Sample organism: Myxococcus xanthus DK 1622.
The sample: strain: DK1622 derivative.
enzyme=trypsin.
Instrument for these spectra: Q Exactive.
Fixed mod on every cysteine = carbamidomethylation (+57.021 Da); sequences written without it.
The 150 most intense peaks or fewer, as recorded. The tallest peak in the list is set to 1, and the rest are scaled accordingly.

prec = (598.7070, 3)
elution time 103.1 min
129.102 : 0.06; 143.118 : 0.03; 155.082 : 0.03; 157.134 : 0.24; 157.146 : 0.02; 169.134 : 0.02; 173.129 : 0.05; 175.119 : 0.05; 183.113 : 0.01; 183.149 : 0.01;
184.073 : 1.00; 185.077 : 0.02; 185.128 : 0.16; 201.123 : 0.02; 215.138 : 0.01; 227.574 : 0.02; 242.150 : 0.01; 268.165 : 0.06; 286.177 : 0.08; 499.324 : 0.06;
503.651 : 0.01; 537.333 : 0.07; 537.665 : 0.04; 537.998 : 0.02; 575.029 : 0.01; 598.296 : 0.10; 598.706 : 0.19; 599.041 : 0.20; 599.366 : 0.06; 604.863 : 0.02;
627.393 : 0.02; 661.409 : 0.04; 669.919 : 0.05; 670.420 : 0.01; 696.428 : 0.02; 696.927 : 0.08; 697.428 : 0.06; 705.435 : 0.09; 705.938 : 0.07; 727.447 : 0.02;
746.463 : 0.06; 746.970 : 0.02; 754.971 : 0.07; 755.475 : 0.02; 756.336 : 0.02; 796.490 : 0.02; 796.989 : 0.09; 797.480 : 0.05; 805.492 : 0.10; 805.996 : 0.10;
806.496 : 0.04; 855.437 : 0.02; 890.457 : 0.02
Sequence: ALTVALLDRVAALVRGR
Confidence: good
Modifications: none
Monoisotopic mass: 1793.0999 Da
Precursor mass error: -0.4 ppm
Intensity explained: 62%
Protein: Uracil phosphoribosyltransferase (MXAN_0123, Q1DG17)
Protein positions: 341-357
Measured neutral mass: 1793.099 Da
Order not shown by the fragments: L6-D8, R9-G16
Peaks accounted for: 157.134 (a2) | 173.129 (TV-CO internal) | 175.119 (y1) | 183.113 (TV-H2O internal) | 185.128 (b2) | 201.123 (TV internal) | 215.138 (LT internal) | 242.150 (VAA internal) | 268.165 (b3-H2O) | 286.177 (b3) | 499.324 (y9^2) | 503.651 (y14^3) | 537.333 (y15^3) | 537.665 (y15^3 isotope) | 537.998 (y15^3 2nd isotope) | 575.029 (y16^3) | 598.706 (prec^3) | 599.041 (prec^3 isotope) | 604.863 (y11-NH3^2) | 661.409 (y12-NH3^2) | 669.919 (y12^2) | 670.420 (y12^2 isotope) | 696.428 (y13-H2O^2) | 696.927 (y13-NH3^2) | 697.428 (y13-NH3^2 isotope) | 705.435 (y13^2) | 705.938 (y13^2 isotope) | 746.463 (y14-NH3^2) | 746.970 (y14-NH3^2 isotope) | 754.971 (y14^2) | 755.475 (y14^2 isotope) | 796.490 (y15-H2O^2) | 796.989 (y15-NH3^2) | 797.480 (b8) | 805.492 (y15^2) | 805.996 (y15^2 isotope) | 806.496 (y15^2 2nd isotope)